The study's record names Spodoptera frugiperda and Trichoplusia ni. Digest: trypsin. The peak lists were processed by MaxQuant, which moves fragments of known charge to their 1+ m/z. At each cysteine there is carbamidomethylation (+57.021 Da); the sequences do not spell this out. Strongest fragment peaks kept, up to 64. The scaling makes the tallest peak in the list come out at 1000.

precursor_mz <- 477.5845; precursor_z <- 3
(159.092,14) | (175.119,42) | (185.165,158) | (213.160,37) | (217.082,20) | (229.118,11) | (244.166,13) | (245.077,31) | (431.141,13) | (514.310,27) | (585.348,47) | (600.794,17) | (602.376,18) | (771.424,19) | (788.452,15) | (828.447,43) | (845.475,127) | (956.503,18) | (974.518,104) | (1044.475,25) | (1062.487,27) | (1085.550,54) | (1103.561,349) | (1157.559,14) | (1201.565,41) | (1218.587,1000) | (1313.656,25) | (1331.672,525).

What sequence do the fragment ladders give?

Precursor m/z 477.5845 at 3+ works out to 1429.732 Da neutral mass.

Here is the y series, read from the C-terminus and starting from water plus a proton (19.018):
y1 175.119: +156.101 = R
y ion 602.376: +427.257 = a gap that this step does not resolve
y ion 788.452: +186.076 = W
y ion 845.475: +57.023 = G
y ion 974.518: +129.043 = E
y ion 1103.561: +129.043 = E
y ion 1218.587: +115.026 = D
y ion 1331.672: +113.085 = L/I
MH+ - last y ion: 99.07 = V

What the steps support is VLDEEGW[427.257]R; they leave the rest open. L is written for L/I.

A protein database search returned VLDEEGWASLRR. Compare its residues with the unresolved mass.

- ASLR: calculated 427.254, observed 427.257
Calculated mass 1429.731 Da; observed 1429.732 Da.

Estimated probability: 99%
Peak identities: 175.12 (y1), 602.38 (y5), 788.45 (y6), 845.48 (y7), 974.52 (y8), 1103.56 (y9), 1218.59 (y10), 1331.67 (y11), 213.16 (b2), 514.31 (y4-NH3), 585.35 (y5-NH3), 771.42 (y6-NH3), 828.45 (y7-NH3), 956.50 (y8-H2O), 1085.55 (y9-H2O), 1201.57 (y10-NH3), 600.79 (y10-H2O 2+), 1313.66 (y11-H2O), 185.17 (a2), 217.08 (int DE-CO), 229.12 (int LD), 245.08 (int DE), 431.14 (int DEEG), 159.09 (W immonium)